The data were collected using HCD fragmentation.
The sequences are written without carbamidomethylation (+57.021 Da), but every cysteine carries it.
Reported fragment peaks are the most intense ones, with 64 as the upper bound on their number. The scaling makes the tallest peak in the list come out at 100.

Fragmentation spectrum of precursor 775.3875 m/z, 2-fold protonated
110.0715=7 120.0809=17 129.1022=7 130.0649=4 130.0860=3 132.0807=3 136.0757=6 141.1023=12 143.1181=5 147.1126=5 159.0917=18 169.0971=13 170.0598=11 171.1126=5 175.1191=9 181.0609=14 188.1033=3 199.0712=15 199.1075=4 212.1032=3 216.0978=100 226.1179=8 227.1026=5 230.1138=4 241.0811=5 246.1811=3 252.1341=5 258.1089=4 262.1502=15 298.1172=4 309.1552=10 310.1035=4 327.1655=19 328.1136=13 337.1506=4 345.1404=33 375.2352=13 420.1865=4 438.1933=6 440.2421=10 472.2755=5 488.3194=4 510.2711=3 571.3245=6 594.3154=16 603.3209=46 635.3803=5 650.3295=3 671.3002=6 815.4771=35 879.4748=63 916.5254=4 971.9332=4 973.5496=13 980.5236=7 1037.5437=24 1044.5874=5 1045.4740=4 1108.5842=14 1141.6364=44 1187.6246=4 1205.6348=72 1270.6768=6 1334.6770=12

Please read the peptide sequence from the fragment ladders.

Since the precursor at m/z 775.3875 has charge 2+, its neutral mass is 1548.760 Da.

y ions read from the C-terminal end; the starting point is water plus a proton (19.018):
y1 175.1191: +156.1013 = R
y2 262.1502: +87.0311 = S
y3 375.2352: +113.0850 = L/I
y4 488.3194: +113.0842 = L/I
y(n) 879.4748: +391.1554 = a gap, left open
y(n) 980.5236: +101.0488 = T
y(n) 1037.5437: +57.0201 = G
y(n) 1108.5842: +71.0405 = A
y(n) 1205.6348: +97.0506 = P
y(n) 1334.6770: +129.0422 = E
Taking the last y ion from MH+ leaves 215.09 = perhaps N + T, or Q + S (order unknown)

Reading from the N-terminal end, the b series starts at a proton (1.007):
b2 216.0978: +215.0905 = perhaps N + T, or Q + S (order unknown)
b3 345.1404: +129.0426 = E
b(n) 671.3002: +326.1598 = a gap, left open

Partial sequence: <215.0905>EPAGT<391.1554>LLSR. L = Leu or Ile.

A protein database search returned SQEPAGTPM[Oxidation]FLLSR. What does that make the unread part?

- SQ: calculated 215.091, observed 215.0905
- PM[Oxidation]F: calculated 391.157, observed 391.1554
Peptide mass: 1548.761 Da (calculated).

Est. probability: 99%
Peak identities: 175.1191 -> y1, 262.1502 -> y2, 375.2352 -> y3, 488.3194 -> y4, 879.4748 -> y7, 440.2421 -> y7++, 980.5236 -> y8, 1037.5437 -> y9, 1108.5842 -> y10, 1205.6348 -> y11, 603.3209 -> y11++, 1334.6770 -> y12, 216.0978 -> b2, 345.1404 -> b3, 671.3002 -> b7, 815.4771 -> y7-CH4SO, 916.5254 -> y8-CH4SO, 973.5496 -> y9-CH4SO, 510.2711 -> y9-H2O++, 1044.5874 -> y10-CH4SO, 1141.6364 -> y11-CH4SO, 1187.6246 -> y11-H2O, 571.3245 -> y11-CH4SO++, 594.3154 -> y11-H2O++, 1270.6768 -> y12-CH4SO, 199.0712 -> b2-NH3, 328.1136 -> b3-NH3, 188.1033 -> a2, 141.1023 -> int(PA-CO), 169.0971 -> int(PA), 171.1126 -> int(TP-CO), 199.1075 -> int(TP), 212.1032 -> int(AGT-H2O), 226.1179 -> int(PAG), 227.1026 -> int(EP), 230.1138 -> int(AGT), 258.1089 -> int(QE), 327.1655 -> int(PAGT), 120.0809 -> Imm-F